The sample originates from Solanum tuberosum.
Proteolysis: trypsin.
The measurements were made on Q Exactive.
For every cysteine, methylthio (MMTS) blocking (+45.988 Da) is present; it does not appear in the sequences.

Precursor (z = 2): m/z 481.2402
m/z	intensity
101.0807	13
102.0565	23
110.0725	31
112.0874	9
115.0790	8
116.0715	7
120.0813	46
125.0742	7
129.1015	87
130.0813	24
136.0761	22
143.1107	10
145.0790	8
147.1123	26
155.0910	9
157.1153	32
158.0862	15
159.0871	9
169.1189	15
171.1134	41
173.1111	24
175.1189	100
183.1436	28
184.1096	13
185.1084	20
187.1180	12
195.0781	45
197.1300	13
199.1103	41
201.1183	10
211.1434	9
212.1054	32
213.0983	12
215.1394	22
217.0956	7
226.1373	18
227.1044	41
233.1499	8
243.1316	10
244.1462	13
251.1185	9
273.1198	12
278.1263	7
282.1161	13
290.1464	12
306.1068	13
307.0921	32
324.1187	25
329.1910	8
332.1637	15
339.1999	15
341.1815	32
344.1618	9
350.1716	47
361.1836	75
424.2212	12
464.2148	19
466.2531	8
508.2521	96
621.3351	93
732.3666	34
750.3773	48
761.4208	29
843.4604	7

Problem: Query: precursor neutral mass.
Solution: By the relation M = (m/z − 1.00728) × 2, M is 960.466 Da.

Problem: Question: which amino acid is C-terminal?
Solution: Arginine, R.

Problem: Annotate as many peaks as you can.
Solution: y1+ (175.1189), y2+ (290.1464), y3+ (361.1836), y4+ (508.2521), y5+ (621.3351), y6+ (750.3773), y7++ (424.2212), b2+ (212.1054), y2-NH3+ (273.1198), y3-NH3+ (344.1618), y6-H2O+ (732.3666), b2-NH3+ (195.0781), b3-NH3+ (324.1187), a2+ (184.1096), PE internal (227.1044), immonium E (102.0565), immonium R-NH3 (112.0874), immonium F (120.0813)

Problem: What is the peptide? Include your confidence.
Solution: NPELFADR, probability 0.99

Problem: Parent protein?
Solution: Uncharacterized protein (KY290_019859, A0ABQ7VIJ5), residues 35 to 42; the same sequence is also encoded elsewhere (other genes: 2).